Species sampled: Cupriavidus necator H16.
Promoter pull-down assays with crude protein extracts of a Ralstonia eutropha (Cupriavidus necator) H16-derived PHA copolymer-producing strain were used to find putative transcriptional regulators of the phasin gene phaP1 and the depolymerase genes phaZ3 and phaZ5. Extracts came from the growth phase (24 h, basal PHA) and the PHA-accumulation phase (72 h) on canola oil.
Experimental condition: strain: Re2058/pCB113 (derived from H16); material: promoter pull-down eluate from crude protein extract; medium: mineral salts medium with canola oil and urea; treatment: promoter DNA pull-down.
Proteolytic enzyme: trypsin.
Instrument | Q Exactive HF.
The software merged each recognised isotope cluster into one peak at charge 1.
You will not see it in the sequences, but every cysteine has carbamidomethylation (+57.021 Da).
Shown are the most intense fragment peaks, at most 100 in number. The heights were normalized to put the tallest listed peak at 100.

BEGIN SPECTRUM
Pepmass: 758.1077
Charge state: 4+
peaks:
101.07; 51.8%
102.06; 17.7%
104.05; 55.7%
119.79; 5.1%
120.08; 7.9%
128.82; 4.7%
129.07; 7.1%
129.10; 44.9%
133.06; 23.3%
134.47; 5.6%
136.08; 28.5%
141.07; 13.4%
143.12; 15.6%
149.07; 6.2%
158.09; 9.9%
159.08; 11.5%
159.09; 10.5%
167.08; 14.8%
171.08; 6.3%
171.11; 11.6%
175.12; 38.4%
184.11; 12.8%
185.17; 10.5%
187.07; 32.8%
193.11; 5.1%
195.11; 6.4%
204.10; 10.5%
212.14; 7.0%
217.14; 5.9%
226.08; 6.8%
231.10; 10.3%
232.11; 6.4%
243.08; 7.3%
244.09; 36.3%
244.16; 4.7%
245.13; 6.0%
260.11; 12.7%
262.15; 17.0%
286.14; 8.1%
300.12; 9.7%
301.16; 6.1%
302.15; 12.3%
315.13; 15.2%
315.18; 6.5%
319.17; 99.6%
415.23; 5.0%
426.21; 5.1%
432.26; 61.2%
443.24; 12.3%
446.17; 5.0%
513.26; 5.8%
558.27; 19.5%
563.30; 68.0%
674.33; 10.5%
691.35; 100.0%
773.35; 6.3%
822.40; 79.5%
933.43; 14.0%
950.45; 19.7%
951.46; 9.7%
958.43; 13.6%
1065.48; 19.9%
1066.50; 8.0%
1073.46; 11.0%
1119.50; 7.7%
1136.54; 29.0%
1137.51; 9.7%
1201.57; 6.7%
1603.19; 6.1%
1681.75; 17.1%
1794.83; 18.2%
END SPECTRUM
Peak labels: y1 (175.12) | y2 (262.15) | y3 (319.17) | y4 (432.26) | y5 (563.30) | y6 (691.35) | y7 (822.40) | y8 (950.45) | y9 (1065.48) | y10 (1136.54) | b2 (315.18) | b2^2+ (158.09) | b3 (443.24) | b4 (558.27) | b6 (773.35) | b8 (958.43) | b9 (1073.46) | b10 (1201.57) | b14 (1681.75) | b15 (1794.83) | y2-17 (245.13) | y3-18 (301.16) | y3-17 (302.15) | y4-17 (415.23) | y6-17 (674.33) | y8-17 (933.43) | y10-17 (1119.50) | b3-17 (426.21) | internal VA-28 (143.12) | internal AD-28 (159.08) | internal VA (171.11) | internal AD (187.07) | internal TE (231.10) | internal QM-28 (232.11) | internal QD (244.09) | internal QM (260.11) | internal VAD (286.14) | internal ADQ (315.13) | internal ADQM (446.17) | immonium Q (101.07) | immonium E (102.06) | immonium M (104.05) | immonium Y (136.08) | immonium W (159.09)
Potential peptides:
- KWQDQSGQDKYSTEIVADQMQMLGSR (confidence 99%)
Mods: none; Mass error: -0.1 ppm; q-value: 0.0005; Order not fixed by the main ion series: K1-W2, Q5-S6, G7-Q8, Y11-E14